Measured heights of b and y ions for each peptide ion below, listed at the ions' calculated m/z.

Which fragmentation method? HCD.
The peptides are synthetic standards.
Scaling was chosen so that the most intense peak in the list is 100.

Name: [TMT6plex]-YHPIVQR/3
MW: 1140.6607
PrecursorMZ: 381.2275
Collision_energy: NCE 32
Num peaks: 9
175.1190 21 y(1)
265.6499 5 b(2)++
303.1775 9 y(2)
306.6950 25 y(5)++
393.2336 92 b(1)
402.2459 100 y(3)
515.3300 75 y(4)
530.2924 73 b(2)
612.3828 42 y(5)

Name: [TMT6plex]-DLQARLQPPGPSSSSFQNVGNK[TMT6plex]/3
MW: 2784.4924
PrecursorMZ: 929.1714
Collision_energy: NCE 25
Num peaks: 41
345.1971 14 b(1)
376.2757 9 y(1)
407.2426 4 b(5)++
444.7587 2 y(6)++
458.2812 4 b(2)
490.3187 6 y(2)
527.8140 22 b(7)++
547.3401 34 y(3)
576.3403 12 b(8)++
586.3398 2 b(3)
624.8668 3 b(9)++
646.4086 8 y(4)
653.3774 6 b(10)++
657.3769 3 b(4)
740.8833 4 y(12)++
745.4199 6 b(12)++
760.4515 14 y(5)
788.9359 4 b(13)++
817.9204 4 y(14)++
832.4519 6 b(14)++
866.4468 100 y(15)++
875.9679 13 b(15)++
888.5101 8 y(6)
926.5621 4 b(6)
949.5021 11 b(16)++
1013.5314 21 b(17)++
1035.5785 5 y(7)
1054.6206 54 b(7)
1065.0687 3 y(18)++
1070.5529 16 b(18)++
1100.5873 4 y(19)++
1120.0870 30 b(19)++
1122.6105 5 y(8)
1148.5978 5 b(20)++
1164.6166 5 y(20)++
1205.6193 8 b(21)++
1209.6425 4 y(9)
1221.1586 16 y(21)++
1305.7477 4 b(10)
1634.8336 3 y(14)
1731.8864 6 y(15)

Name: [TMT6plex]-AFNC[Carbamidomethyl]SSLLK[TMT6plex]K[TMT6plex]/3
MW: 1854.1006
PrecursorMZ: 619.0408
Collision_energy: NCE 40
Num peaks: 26
301.2073 88 b(1)
367.2704 12 y(2)++
376.2757 100 y(1)
423.8125 19 y(3)++
448.2757 47 b(2)
480.3545 16 y(4)++
523.8705 12 y(5)++
562.3187 42 b(3)
567.3865 16 y(6)++
647.4019 26 y(7)++
704.4233 35 y(8)++
722.3493 23 b(4)
733.5336 35 y(2)
740.4233 23 b(9)++
777.9575 42 y(9)++
809.3813 21 b(5)
846.6177 26 y(3)
896.4134 49 b(6)
959.7018 14 y(4)
1009.4974 42 b(7)
1046.7338 16 y(5)
1122.5815 35 b(8)
1133.7659 19 y(6)
1293.7965 7 y(7)
1407.8394 5 y(8)
1479.8394 2 b(9)

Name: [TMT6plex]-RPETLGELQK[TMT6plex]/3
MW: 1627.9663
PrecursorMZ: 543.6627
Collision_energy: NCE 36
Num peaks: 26
193.6393 5 b(1)++
252.6708 7 y(2)++
306.6870 19 b(3)++
309.2128 7 y(3)++
357.2108 14 b(4)++
376.2757 67 y(1)
386.2713 12 b(1)
413.7528 12 b(5)++
442.2636 19 b(6)++
504.3343 81 y(2)
506.7849 100 b(7)++
563.3269 31 b(8)++
612.3667 5 b(3)
617.4184 45 y(3)
622.3584 2 y(9)++
627.3562 21 b(9)++
713.4144 5 b(4)
746.4610 12 y(4)
803.4824 31 y(5)
883.5199 10 b(6)
916.5665 7 y(6)
1012.5625 33 b(7)
1017.6142 5 y(7)
1125.6465 10 b(8)
1243.7096 5 y(9)
1253.7051 5 b(9)

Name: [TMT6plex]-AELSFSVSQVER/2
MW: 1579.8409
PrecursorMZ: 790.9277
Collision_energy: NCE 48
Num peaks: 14
175.1190 94 y(1)
301.2073 60 b(1)
304.1616 10 y(2)
403.2299 7 y(3)
430.2499 100 b(2)
531.2885 6 y(4)
543.3340 48 b(3)
618.3206 4 y(5)
630.3660 71 b(4)
777.4344 29 b(5)
804.4210 3 y(7)
864.4664 30 b(6)
963.5349 3 b(7)
1151.6055 5 y(10)

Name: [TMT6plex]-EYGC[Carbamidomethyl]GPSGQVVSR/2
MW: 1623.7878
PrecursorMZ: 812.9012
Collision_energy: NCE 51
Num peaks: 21
175.1190 63 y(1)
262.1510 17 y(2)
359.2128 100 b(1)
361.2194 10 y(3)
415.2299 2 y(8)++
460.2878 7 y(4)
522.2761 36 b(2)
579.2976 41 b(3)
588.3464 2 y(5)
645.3679 5 y(6)
732.3999 3 y(7)
739.3282 43 b(4)
796.3497 55 b(5)
829.4526 4 y(8)
886.4741 4 y(9)
893.4025 2 b(6)
980.4345 6 b(7)
1037.4559 4 b(8)
1103.5262 1 y(11)
1165.5145 2 b(9)
1266.5896 2 y(12)

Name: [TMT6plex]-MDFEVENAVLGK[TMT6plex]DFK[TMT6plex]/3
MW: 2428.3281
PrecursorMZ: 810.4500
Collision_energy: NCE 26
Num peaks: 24
361.2107 17 b(1)
376.2757 21 y(1)
476.2376 62 b(2)
498.3181 8 y(4)++
523.3442 96 y(2)
526.8289 38 y(5)++
583.3709 38 y(6)++
623.3060 12 b(3)
632.9051 21 y(7)++
638.3711 25 y(3)
668.4236 17 y(8)++
725.4451 33 y(9)++
752.3486 17 b(4)
789.9664 25 y(10)++
839.5006 33 y(11)++
851.4171 17 b(5)
896.4894 25 b(12)++
904.0219 12 y(12)++
954.0029 100 b(13)++
977.5562 67 y(13)++
980.4597 17 b(6)
1027.5371 12 b(14)++
1035.0696 21 y(14)++
1052.6505 21 y(5)

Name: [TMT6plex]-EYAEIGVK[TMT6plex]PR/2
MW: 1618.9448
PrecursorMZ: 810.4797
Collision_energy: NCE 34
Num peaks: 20
175.1190 12 y(1)
272.1717 33 y(2)
359.2128 100 b(1)
449.8054 11 y(6)++
522.2761 43 b(2)
593.3132 31 b(3)
629.4296 19 y(3)
631.3770 26 y(9)++
674.8975 47 b(8)++
722.3558 68 b(4)
785.5195 63 y(5)
835.4399 34 b(5)
892.4614 20 b(6)
898.6036 60 y(6)
991.5298 15 b(7)
1027.6461 35 y(7)
1098.6832 47 y(8)
1261.7466 68 y(9)
1348.7877 14 b(8)
1445.8405 18 b(9)

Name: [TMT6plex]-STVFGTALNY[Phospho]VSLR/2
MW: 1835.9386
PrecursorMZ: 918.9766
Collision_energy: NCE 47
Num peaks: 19
175.1190 100 y(1)
288.2030 20 y(2)
317.2022 71 b(1)
375.2350 22 y(3)
418.2499 87 b(2)
474.3035 11 y(4)
517.3184 59 b(3)
587.2868 3 y(10)++
664.3867 25 b(4)
717.3331 5 y(5)
721.4082 25 b(5)
822.4559 23 b(6)
831.3760 4 y(6)
893.4930 20 b(7)
944.4601 3 y(7)
1006.5771 6 b(8)
1015.4973 3 y(8)
1120.6200 4 b(9)
1173.5664 3 y(10)

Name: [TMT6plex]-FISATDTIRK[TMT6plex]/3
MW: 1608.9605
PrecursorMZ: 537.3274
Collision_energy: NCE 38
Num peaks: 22
266.6920 2 y(2)++
323.2341 4 y(3)++
373.7579 100 y(4)++
376.2757 25 y(1)
377.2386 23 b(1)
431.2714 3 y(5)++
481.7953 1 y(6)++
490.3227 13 b(2)
517.3138 4 y(7)++
560.8298 12 y(8)++
577.3547 13 b(3)
617.3718 23 y(9)++
648.3918 13 b(4)
746.5086 2 y(4)
749.4395 5 b(5)
864.4664 26 b(6)
962.5832 2 y(6)
965.5141 5 b(7)
1033.6204 2 y(7)
1078.5981 1 b(8)
1120.6523 3 y(8)
1233.7365 1 y(9)

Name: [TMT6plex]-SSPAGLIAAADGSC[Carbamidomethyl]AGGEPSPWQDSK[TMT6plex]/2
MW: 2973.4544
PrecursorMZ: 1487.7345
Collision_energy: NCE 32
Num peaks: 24
317.2022 4 b(1)
376.2757 6 y(1)
404.2343 9 b(2)
463.3078 32 y(2)
572.3242 5 b(4)
578.3347 8 y(3)
629.3456 6 b(5)
706.3933 7 y(4)
742.4297 15 b(6)
855.5137 17 b(7)
926.5508 15 b(8)
989.5254 17 y(6)
997.5880 12 b(9)
1068.6251 8 b(10)
1076.5574 2 y(7)
1173.6101 24 y(8)
1183.6520 24 b(11)
1327.7056 1 b(13)
1359.6742 2 y(10)
1416.6957 3 y(11)
1487.7328 100 y(12)
1647.7634 2 y(13)
1791.8169 5 y(15)
1801.8588 3 b(18)

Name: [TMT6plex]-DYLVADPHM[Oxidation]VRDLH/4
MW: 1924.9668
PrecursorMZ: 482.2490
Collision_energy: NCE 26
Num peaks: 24
156.0768 9 y(1)
269.1608 8 y(2)
308.4887 1 y(7)+++
340.8396 36 y(8)+++
345.1971 4 b(1)
379.1819 3 y(9)+++
393.7000 2 y(6)++
402.8610 7 y(10)+++
435.8838 5 y(11)+++
462.2294 13 y(7)++
508.2605 49 b(2)
510.7558 100 y(8)++
540.2889 1 y(4)
553.2784 2 b(12)+++
568.2693 13 y(9)++
590.9731 1 b(13)+++
603.7878 54 y(10)++
621.3445 90 b(3)
639.3573 2 y(5)
653.3221 20 y(11)++
720.4130 20 b(4)
786.3927 4 y(6)
791.4501 2 b(5)
906.4770 9 b(6)

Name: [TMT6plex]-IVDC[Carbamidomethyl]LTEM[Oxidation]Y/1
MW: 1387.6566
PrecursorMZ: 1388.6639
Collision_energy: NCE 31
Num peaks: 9
329.1166 3 y(2)
343.2543 43 b(1)
442.3227 34 b(2)
557.3496 100 b(3)
717.3802 64 b(4)
830.4644 56 b(5)
931.5120 52 b(6)
1060.5546 83 b(7)
1207.5900 10 b(8)

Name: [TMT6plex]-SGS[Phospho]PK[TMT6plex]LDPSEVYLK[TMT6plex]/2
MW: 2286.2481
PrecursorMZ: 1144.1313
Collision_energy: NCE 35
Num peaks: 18
317.2022 6 b(1)
374.2237 4 b(2)
376.2757 65 y(1)
489.3598 31 y(2)
541.2220 2 b(3)
612.3255 4 b(7)++
652.4232 21 y(3)
751.4915 12 y(4)
874.0239 50 y(11)++
880.5341 3 y(5)
967.5662 4 y(6)
995.5327 5 b(5)
1064.6189 100 y(7)
1108.6168 4 b(6)
1179.6459 9 y(8)
1223.6437 11 b(7)
1292.7300 4 y(9)
1747.0406 6 y(11)